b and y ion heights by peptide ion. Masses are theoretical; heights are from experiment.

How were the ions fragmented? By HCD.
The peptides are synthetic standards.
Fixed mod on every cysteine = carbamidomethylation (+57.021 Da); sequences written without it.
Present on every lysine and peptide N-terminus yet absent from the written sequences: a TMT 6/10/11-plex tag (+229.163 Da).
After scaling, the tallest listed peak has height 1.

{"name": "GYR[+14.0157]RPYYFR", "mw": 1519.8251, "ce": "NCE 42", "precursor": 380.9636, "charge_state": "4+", "ms2": [[175.119, 1.00, "y1"], [243.129, 0.03, "y3^2+"], [259.496, 0.02, "b4^3+"], [287.192, 1.00, "b1"], [310.690, 0.46, "b3^2+"], [322.187, 0.87, "y2"], [412.221, 0.04, "y8^3+"], [450.255, 0.45, "b2"], [451.238, 0.06, "y6^2+"], [485.251, 0.53, "y3"], [620.372, 0.18, "b3"], [648.314, 0.16, "y4"], [745.367, 0.24, "y5"]]}

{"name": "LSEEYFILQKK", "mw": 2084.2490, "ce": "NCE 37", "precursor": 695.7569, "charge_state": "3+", "ms2": [[343.254, 0.74, "b1"], [367.270, 0.17, "y2^2+"], [376.276, 0.82, "y1"], [430.286, 0.27, "b2"], [431.300, 0.40, "y3^2+"], [487.842, 0.58, "y4^2+"], [544.384, 0.31, "y5^2+"], [559.329, 0.39, "b3"], [617.918, 0.27, "y6^2+"], [688.371, 0.90, "b4"], [699.450, 0.38, "y7^2+"], [733.534, 0.48, "y2"], [763.971, 0.28, "y8^2+"], [828.492, 0.17, "y9^2+"], [851.435, 1.00, "b5"], [855.498, 0.22, "b10^2+"], [861.592, 0.51, "y3"], [872.008, 0.79, "y10^2+"], [974.676, 0.70, "y4"], [998.503, 0.93, "b6"], [1087.760, 0.22, "y5"], [1111.587, 0.44, "b7"], [1224.671, 0.21, "b8"], [1234.829, 0.14, "y6"], [1352.730, 0.10, "b9"], [1397.892, 0.06, "y7"], [1526.935, 0.02, "y8"], [1743.009, 0.01, "y10"]]}

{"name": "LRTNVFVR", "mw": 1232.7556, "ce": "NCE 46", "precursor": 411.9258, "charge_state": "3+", "ms2": [[175.119, 1.00, "y1"], [250.181, 0.06, "b2^2+"], [274.187, 0.34, "y2"], [300.705, 0.04, "b3^2+"], [343.254, 0.33, "b1"], [357.727, 0.31, "b4^2+"], [421.256, 0.37, "y3"], [446.262, 0.04, "y7^2+"], [520.324, 0.16, "y4"], [600.403, 0.04, "b3"], [634.367, 0.13, "y5"], [714.446, 0.11, "b4"], [735.415, 0.13, "y6"]]}

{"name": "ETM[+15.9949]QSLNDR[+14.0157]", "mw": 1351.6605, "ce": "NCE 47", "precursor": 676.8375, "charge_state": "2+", "ms2": [[189.135, 1.00, "y1"], [304.162, 0.06, "y2"], [359.213, 0.33, "b1"], [418.204, 0.04, "y3"], [460.260, 0.22, "b2"], [531.289, 0.08, "y4"], [607.296, 0.04, "b3"], [618.321, 0.07, "y5"], [735.354, 0.02, "b4"], [746.379, 0.05, "y6"], [822.386, 0.01, "b5"], [1049.513, 0.01, "b7"]]}

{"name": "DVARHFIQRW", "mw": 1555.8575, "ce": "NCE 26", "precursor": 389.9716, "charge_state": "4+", "ms2": [[205.097, 0.02, "y1"], [270.159, 0.07, "b5^3+"], [301.674, 0.02, "y4^2+"], [319.182, 0.03, "b6^3+"], [336.206, 0.28, "b4^2+"], [345.197, 0.24, "b1"], [361.198, 0.09, "y2"], [375.208, 0.04, "y5^2+"], [399.563, 0.02, "b8^3+"], [404.735, 0.93, "b5^2+"], [404.896, 0.10, "y9^3+"], [443.738, 0.01, "y6^2+"], [444.266, 0.05, "b2"], [451.596, 0.03, "b9^3+"], [478.269, 0.77, "b6^2+"], [489.257, 1.00, "y3"], [515.303, 0.03, "b3"], [521.788, 0.03, "y7^2+"], [534.811, 0.07, "b7^2+"], [557.307, 0.09, "y8^2+"], [602.341, 0.26, "y4"], [606.841, 0.02, "y9^2+"], [671.404, 0.12, "b4"], [749.409, 0.07, "y5"]]}

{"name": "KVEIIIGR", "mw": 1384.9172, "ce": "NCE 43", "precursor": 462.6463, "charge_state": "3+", "ms2": [[175.119, 0.54, "y1"], [232.140, 0.15, "y2"], [294.218, 0.14, "b1^2+"], [343.752, 0.15, "b2^2+"], [345.224, 0.15, "y3"], [408.273, 1.00, "b3^2+"], [458.309, 0.11, "y4"], [464.815, 0.19, "b4^2+"], [521.357, 0.04, "b5^2+"], [571.393, 0.19, "y5"], [587.428, 0.05, "b1"], [700.435, 0.08, "y6"], [799.504, 0.10, "y7"], [815.539, 0.10, "b3"], [928.623, 0.03, "b4"]]}

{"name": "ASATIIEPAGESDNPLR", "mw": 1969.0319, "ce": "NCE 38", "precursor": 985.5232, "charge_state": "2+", "ms2": [[175.119, 0.32, "y1"], [288.203, 0.02, "y2"], [301.207, 0.35, "b1"], [385.256, 0.24, "y3"], [388.239, 0.36, "b2"], [459.276, 0.37, "b3"], [499.299, 1.00, "y4"], [560.324, 0.77, "b4"], [614.326, 0.03, "y5"], [673.408, 0.52, "b5"], [701.358, 0.16, "y6"], [786.492, 0.29, "b6"], [830.400, 0.02, "y7"], [887.422, 0.03, "y8"], [915.535, 0.32, "b7"], [958.459, 0.03, "y9"], [1012.588, 0.01, "b8"], [1055.512, 0.48, "y10"], [1083.625, 0.02, "b9"], [1184.554, 0.11, "y11"], [1269.689, 0.01, "b11"], [1297.638, 0.15, "y12"], [1410.722, 0.06, "y13"], [1471.748, 0.02, "b13"], [1511.770, 0.06, "y14"], [1582.807, 0.03, "y15"], [1585.791, 0.01, "b14"], [1669.839, 0.06, "y16"], [1795.927, 0.01, "b16"]]}

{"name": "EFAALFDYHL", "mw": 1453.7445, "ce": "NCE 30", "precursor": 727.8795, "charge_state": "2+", "ms2": [[269.161, 0.73, "y2"], [432.224, 0.23, "y3"], [506.281, 0.06, "b2"], [577.318, 0.09, "b3"], [648.355, 0.36, "b4"], [662.332, 0.21, "b9^2+"], [761.440, 0.41, "b5"], [908.508, 0.12, "b6"], [1023.535, 1.00, "b7"], [1186.598, 0.37, "b8"]]}

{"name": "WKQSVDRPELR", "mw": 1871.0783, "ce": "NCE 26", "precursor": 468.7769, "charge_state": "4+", "ms2": [[175.119, 0.09, "y1"], [288.203, 0.36, "y2"], [335.703, 0.36, "y5^2+"], [451.287, 0.09, "b3^2+"], [453.603, 0.36, "b7^3+"], [486.286, 0.09, "y10^3+"], [494.803, 0.09, "b4^2+"], [514.298, 0.27, "y4"], [528.968, 1.00, "b9^3+"], [566.663, 0.18, "b10^3+"], [601.850, 0.36, "b6^2+"]]}

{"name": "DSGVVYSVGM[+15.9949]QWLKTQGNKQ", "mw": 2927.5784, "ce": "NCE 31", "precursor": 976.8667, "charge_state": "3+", "ms2": [[345.197, 0.67, "b1"], [432.229, 0.33, "b2"], [489.251, 0.33, "b3"], [504.334, 0.17, "y2"], [588.319, 1.00, "b4"], [631.385, 0.50, "y7^2+"], [675.399, 0.67, "y4"], [687.387, 1.00, "b5"], [687.927, 0.33, "y8^2+"], [780.967, 0.33, "y9^2+"], [803.457, 0.33, "y5"], [844.996, 0.17, "y10^2+"], [850.451, 0.50, "b6"], [904.505, 0.83, "y6"], [937.483, 0.33, "b7"], [947.024, 0.33, "y12^2+"], [1013.048, 0.17, "b14^2+"], [1036.551, 0.33, "b8"], [1040.075, 0.17, "y14^2+"], [1121.606, 0.17, "y15^2+"], [1261.763, 0.33, "y7"], [1374.847, 0.17, "y8"]]}

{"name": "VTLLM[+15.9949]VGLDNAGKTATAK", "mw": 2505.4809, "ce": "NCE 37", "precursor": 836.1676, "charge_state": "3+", "ms2": [[329.239, 0.53, "b1"], [376.276, 0.32, "y1"], [430.286, 0.42, "b2"], [447.313, 0.18, "y2"], [539.355, 0.11, "y6^2+"], [543.370, 0.55, "b3"], [548.361, 0.18, "y3"], [567.866, 0.18, "y7^2+"], [603.385, 0.16, "y8^2+"], [619.398, 0.18, "y4"], [656.454, 0.63, "b4"], [660.406, 1.00, "y9^2+"], [717.919, 0.16, "y10^2+"], [720.445, 0.29, "y5"], [774.461, 0.11, "y11^2+"], [802.972, 0.47, "y12^2+"], [803.490, 0.42, "b5"], [852.506, 0.39, "y13^2+"], [894.029, 0.42, "b13^2+"], [902.558, 0.08, "b6"], [926.024, 0.11, "y14^2+"], [959.580, 0.05, "b7"], [980.071, 0.05, "b15^2+"], [982.566, 0.05, "y15^2+"], [1039.108, 0.05, "y16^2+"], [1089.632, 0.08, "y17^2+"], [1134.725, 0.13, "y7"], [1205.762, 0.05, "y8"]]}

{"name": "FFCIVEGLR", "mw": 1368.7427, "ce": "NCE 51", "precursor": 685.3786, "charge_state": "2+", "ms2": [[175.119, 1.00, "y1"], [287.171, 0.02, "y5^2+"], [288.203, 0.05, "y2"], [345.224, 0.40, "y3"], [377.239, 0.82, "b1"], [474.267, 0.05, "y4"], [524.307, 0.62, "b2"], [573.336, 0.05, "y5"], [684.338, 0.76, "b3"], [686.420, 0.03, "y6"], [797.422, 0.13, "b4"], [846.450, 0.02, "y7"], [896.490, 0.03, "b5"], [993.519, 0.02, "y8"]]}

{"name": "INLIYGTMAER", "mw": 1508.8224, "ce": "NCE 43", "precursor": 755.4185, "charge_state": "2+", "ms2": [[175.119, 1.00, "y1"], [304.162, 0.07, "y2"], [343.254, 0.52, "b1"], [375.199, 0.11, "y3"], [457.297, 0.98, "b2"], [506.239, 0.10, "y4"], [570.381, 0.93, "b3"], [607.287, 0.05, "y5"], [664.308, 0.16, "y6"], [683.465, 0.62, "b4"], [827.372, 0.26, "y7"], [846.529, 0.12, "b5"], [903.550, 0.18, "b6"], [940.456, 0.14, "y8"], [1004.598, 0.13, "b7"], [1053.540, 0.08, "y9"], [1135.638, 0.01, "b8"], [1167.583, 0.23, "y10"]]}